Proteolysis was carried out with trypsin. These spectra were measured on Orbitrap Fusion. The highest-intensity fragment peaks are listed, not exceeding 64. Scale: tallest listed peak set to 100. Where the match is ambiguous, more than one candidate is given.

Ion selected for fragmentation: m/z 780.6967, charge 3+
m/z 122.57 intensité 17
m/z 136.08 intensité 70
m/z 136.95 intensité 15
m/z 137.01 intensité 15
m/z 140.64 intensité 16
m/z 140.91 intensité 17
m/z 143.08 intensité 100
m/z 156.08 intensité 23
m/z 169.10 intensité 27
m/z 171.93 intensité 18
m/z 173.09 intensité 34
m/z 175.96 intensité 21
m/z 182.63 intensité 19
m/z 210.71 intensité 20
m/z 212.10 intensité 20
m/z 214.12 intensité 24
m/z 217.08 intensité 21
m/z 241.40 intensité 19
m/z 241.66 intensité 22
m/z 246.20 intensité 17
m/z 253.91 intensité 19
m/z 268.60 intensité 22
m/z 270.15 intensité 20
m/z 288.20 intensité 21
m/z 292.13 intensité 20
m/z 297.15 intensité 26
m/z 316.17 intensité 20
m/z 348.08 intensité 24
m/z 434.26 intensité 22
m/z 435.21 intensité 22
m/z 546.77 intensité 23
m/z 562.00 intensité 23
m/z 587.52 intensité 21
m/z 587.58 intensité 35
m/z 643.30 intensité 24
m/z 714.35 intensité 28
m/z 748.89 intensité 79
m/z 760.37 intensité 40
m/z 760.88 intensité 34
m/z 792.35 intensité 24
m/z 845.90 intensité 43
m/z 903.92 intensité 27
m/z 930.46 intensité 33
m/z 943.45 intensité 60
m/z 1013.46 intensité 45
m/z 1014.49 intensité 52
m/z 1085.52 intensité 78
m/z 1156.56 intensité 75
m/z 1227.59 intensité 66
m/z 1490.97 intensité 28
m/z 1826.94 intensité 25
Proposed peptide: AAATGYDTAYQAAAATQAAHAHAH (0.99)
Mods: none; Calculated mass: 2339.0679 Da; Bond coverage: 13 of 23; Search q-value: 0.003; Measured neutral mass: 2339.068 Da; Cleavage: one end was not made by the enzyme
Ion assignments: 136.08 = Imm-Y, 143.08 = b2+, 156.08 = y1+, 173.09 = AT internal, 214.12 = b3+, 217.08 = DT internal, 292.13 = YQ internal, 297.15 = b4-H2O+, 435.21 = y4+, 643.30 = y6+, 714.35 = y7+, 845.90 = y17++, 943.45 = y9+, 1013.46 = y20++, 1014.49 = y10+, 1085.52 = y11+, 1156.56 = y12+, 1227.59 = y13+